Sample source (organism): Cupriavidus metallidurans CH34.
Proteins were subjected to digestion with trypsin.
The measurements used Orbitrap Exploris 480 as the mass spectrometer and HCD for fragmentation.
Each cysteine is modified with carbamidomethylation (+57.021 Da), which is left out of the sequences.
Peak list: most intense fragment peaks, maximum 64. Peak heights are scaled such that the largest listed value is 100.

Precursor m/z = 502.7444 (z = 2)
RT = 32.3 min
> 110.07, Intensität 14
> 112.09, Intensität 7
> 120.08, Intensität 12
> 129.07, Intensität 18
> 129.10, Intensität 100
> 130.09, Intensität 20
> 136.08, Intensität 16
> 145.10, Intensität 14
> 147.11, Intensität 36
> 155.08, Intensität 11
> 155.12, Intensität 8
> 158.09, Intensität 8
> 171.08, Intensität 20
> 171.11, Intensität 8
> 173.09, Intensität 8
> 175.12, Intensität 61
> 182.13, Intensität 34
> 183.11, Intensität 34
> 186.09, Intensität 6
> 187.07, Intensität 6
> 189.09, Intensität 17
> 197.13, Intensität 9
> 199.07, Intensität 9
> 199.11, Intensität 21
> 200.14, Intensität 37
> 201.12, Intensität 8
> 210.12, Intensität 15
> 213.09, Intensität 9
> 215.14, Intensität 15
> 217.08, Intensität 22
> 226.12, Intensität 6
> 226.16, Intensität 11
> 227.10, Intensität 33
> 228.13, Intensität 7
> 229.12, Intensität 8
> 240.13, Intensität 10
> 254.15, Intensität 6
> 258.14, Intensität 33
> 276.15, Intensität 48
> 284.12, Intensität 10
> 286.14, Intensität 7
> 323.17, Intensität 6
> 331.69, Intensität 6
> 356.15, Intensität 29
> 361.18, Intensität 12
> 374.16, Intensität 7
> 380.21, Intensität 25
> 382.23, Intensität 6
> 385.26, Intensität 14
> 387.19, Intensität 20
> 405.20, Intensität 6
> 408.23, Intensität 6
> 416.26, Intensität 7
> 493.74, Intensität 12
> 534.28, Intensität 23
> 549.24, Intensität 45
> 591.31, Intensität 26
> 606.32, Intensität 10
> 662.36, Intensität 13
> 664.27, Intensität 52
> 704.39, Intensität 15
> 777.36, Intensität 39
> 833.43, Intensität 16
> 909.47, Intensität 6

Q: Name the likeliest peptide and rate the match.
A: QVIDGMADR
How sure: 0.99

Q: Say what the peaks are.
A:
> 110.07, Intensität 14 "none"
> 112.09, Intensität 7 "R-NH3 immonium"
> 120.08, Intensität 12 "none"
> 129.07, Intensität 18 "none"
> 129.10, Intensität 100 "none"
> 130.09, Intensität 20 "none"
> 136.08, Intensität 16 "none"
> 145.10, Intensität 14 "none"
> 147.11, Intensität 36 "none"
> 155.08, Intensität 11 "none"
> 155.12, Intensität 8 "none"
> 158.09, Intensität 8 "y1-NH3"
> 171.08, Intensität 20 "none"
> 171.11, Intensität 8 "none"
> 173.09, Intensität 8 "none"
> 175.12, Intensität 61 "y1"
> 182.13, Intensität 34 "none"
> 183.11, Intensität 34 "none"
> 186.09, Intensität 6 "none"
> 187.07, Intensität 6 "none"
> 189.09, Intensität 17 "none"
> 197.13, Intensität 9 "none"
> 199.07, Intensität 9 "none"
> 199.11, Intensität 21 "none"
> 200.14, Intensität 37 "a2"
> 201.12, Intensität 8 "none"
> 210.12, Intensität 15 "b2-H2O"
> 213.09, Intensität 9 "none"
> 215.14, Intensität 15 "none"
> 217.08, Intensität 22 "none"
> 226.12, Intensität 6 "none"
> 226.16, Intensität 11 "none"
> 227.10, Intensität 33 "none"
> 228.13, Intensität 7 "b2"
> 229.12, Intensität 8 "none"
> 240.13, Intensität 10 "none"
> 254.15, Intensität 6 "none"
> 258.14, Intensität 33 "none"
> 276.15, Intensität 48 "none"
> 284.12, Intensität 10 "none"
> 286.14, Intensität 7 "none"
> 323.17, Intensität 6 "none"
> 331.69, Intensität 6 "none"
> 356.15, Intensität 29 "none"
> 361.18, Intensität 12 "y3"
> 374.16, Intensität 7 "none"
> 380.21, Intensität 25 "none"
> 382.23, Intensität 6 "none"
> 385.26, Intensität 14 "none"
> 387.19, Intensität 20 "none"
> 405.20, Intensität 6 "none"
> 408.23, Intensität 6 "none"
> 416.26, Intensität 7 "none"
> 493.74, Intensität 12 "prec-H2O++"
> 534.28, Intensität 23 "none"
> 549.24, Intensität 45 "y5"
> 591.31, Intensität 26 "none"
> 606.32, Intensität 10 "none"
> 662.36, Intensität 13 "none"
> 664.27, Intensität 52 "y6"
> 704.39, Intensität 15 "none"
> 777.36, Intensität 39 "y7"
> 833.43, Intensität 16 "none"
> 909.47, Intensität 6 "none"

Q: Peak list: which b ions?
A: b2.

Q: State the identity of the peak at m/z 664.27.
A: m/z 664.27: y6, the last 6 residues (DGMADR), charge 1+.

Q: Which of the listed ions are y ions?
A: y1, y3, y5, y6 and y7.